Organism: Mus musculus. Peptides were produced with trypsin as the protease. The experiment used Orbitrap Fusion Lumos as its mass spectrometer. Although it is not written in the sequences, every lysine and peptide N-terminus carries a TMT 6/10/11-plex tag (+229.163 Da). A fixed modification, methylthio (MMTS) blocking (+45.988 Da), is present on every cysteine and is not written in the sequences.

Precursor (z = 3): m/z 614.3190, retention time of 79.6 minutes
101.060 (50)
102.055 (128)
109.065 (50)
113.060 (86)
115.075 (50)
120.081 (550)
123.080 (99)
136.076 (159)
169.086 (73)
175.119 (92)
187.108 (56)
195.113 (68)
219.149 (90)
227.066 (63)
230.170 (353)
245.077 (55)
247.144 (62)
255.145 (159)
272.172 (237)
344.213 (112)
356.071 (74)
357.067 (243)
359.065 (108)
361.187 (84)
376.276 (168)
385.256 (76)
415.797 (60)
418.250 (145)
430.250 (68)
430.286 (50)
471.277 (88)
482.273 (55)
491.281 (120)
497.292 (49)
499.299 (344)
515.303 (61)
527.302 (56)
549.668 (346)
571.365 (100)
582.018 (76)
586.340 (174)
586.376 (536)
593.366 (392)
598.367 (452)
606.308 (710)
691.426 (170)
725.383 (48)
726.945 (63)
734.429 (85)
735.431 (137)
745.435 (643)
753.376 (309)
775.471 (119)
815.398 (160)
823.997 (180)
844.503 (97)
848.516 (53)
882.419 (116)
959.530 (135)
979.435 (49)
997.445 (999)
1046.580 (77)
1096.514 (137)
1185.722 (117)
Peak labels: 997.445 b6; 606.308 b3; 745.435 y6; 120.081 imm. F; 598.367 y5; 230.170 tag ion; 499.299 y4; 753.376 b4; 272.172 y2; 255.145 y2-NH3; 1096.514 b7; 959.530 y8; 102.055 imm. E; 491.281 b2; 882.419 b5; 344.213 b1; 844.503 y7; 175.119 y1; 219.149 int(VF-CO); 361.187 int(FVN); 385.256 y3; 227.066 int(ED-H2O); 247.144 int(VF); 245.077 int(ED); 482.273 y4-NH3; 979.435 b6-H2O; 725.383 a4
Peptide matches:
1) NFDFEDVFVNIPR, high
Modified residues: only the fixed ones
Formula: C83[13C]4H126N19[15N]O24
Precursor mass error: -0.4 ppm
Source protein: NADH dehydrogenase [ubiquinone] 1 alpha subcomplex subunit 9, mitochondrial (Ndufa9, Q9DC69)
Order not shown by the fragments: none